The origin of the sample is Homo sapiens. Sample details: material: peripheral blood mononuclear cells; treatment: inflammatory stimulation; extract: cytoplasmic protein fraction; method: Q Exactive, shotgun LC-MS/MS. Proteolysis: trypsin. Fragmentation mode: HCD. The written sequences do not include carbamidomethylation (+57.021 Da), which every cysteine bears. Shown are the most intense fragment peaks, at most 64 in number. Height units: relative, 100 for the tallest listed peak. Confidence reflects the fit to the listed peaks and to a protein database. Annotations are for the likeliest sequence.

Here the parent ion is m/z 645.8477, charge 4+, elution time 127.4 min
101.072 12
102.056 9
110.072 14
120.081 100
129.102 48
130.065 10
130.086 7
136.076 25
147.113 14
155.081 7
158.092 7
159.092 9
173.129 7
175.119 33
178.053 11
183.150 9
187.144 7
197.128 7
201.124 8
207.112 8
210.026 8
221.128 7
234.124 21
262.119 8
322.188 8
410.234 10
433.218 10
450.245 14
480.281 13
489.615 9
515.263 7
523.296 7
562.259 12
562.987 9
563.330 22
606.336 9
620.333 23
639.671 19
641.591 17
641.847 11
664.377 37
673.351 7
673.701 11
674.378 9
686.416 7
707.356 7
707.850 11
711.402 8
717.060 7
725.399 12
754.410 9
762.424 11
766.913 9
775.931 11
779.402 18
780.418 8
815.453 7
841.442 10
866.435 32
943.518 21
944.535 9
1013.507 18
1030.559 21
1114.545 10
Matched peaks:
mz,ion
175.119,y(1)
322.188,y(2)
450.245,y(3)
563.330,y(4)
664.377,y(5)
779.402,y(6)
866.435,y(7)
1013.507,y(8)
1114.545,y(9)
673.701,y(17)³⁺
433.218,b(3)
562.259,b(4)
489.615,b(12)³⁺
523.296,b(13)³⁺
639.671,b(16)³⁺
673.351,b(17)³⁺
158.092,y(1)-NH3
515.263,b(8)-NH3²⁺
620.333,b(10)-NH3²⁺
725.399,b(12)-NH3²⁺
775.931,b(13)-NH3²⁺
641.591,precursor-NH3⁴⁺
101.072,imm(Q)
102.056,imm(E)
120.081,imm(F)
641.847,precursor-NH3⁴⁺ iso1
Peptide call: RFEEATRRPLPLTFSDTLQFR
Conf.: very high
Modifications: none | Precursor mass error: +0.3 ppm | Explained intensity: 52% | Backbone bonds with an ion: 11 of 20 | Protein's organism: Homo sapiens | Observed mass: 2579.362 Da | Order taken from the database: R1-E3, A5-L12